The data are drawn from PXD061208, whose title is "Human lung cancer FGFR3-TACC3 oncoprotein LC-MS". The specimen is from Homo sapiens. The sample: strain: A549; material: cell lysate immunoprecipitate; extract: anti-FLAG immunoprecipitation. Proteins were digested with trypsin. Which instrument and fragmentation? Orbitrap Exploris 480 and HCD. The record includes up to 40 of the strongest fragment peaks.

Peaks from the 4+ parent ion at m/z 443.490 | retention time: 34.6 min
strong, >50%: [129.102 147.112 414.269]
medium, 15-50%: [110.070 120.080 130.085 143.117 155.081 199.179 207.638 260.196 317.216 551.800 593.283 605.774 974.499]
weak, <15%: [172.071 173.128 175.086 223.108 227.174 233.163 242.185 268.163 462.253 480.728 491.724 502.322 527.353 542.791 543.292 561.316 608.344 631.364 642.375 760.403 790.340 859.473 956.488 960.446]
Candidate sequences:
1) NGIGIHEHASIDLPGIK (confidence 90%)
Modifications: none | Chemical formula: C78H127N23O24 | Theoretical neutral mass: 1769.9424 Da | Species: Homo sapiens
Annotated peaks: H immonium 110.070, y1-H2O 129.102, y1-NH3 130.085, y1 147.112, b2 172.071, y4++ 207.638, y2-H2O 242.185, y2 260.196, LPG internal 268.163, y3 317.216, y4 414.269, y5 527.353, y6 642.375